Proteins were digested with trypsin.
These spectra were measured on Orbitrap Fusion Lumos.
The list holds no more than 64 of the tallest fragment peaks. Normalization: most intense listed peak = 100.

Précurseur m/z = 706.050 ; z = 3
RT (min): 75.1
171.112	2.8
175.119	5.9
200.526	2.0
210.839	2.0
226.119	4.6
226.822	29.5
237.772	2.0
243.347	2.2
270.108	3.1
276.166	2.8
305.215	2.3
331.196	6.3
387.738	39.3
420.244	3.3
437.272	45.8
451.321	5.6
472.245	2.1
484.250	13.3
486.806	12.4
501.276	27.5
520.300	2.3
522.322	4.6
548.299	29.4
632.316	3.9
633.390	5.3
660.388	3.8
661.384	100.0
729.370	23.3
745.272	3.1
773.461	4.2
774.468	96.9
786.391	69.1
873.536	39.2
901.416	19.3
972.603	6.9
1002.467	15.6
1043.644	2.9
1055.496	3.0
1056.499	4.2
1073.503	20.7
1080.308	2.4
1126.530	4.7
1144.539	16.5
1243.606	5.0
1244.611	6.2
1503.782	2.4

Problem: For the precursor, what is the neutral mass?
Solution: Subtract 1.00728 from the m/z and multiply the result by 3: 2115.128 Da.

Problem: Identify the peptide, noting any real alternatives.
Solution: (+304.21)-DGAILVVAATDGPMPQTR (99%)

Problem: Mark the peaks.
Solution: 175.119 y1, 276.166 y2, 501.276 y4, 632.316 y5, 729.370 y6, 786.391 y7, 901.416 y8, 1002.467 y9, 1073.503 y10, 1144.539 y11, 1243.606 y12, 420.244 b1, 548.299 b3, 661.384 b4, 774.468 b5, 873.536 b6, 972.603 b7, 1043.644 b8, 484.250 y4-NH3, 1055.496 y10-H2O, 1126.530 y11-H2O, 520.300 a3, 633.390 a4, 171.112 int(VA), 226.119 int(PQ), 270.108 int(DGP), 305.215 tag ion, 1244.611 y12 M+1

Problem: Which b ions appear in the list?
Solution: b1, b3, b4, b5, b6, b7 and b8.

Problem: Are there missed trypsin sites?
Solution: No missed cleavages.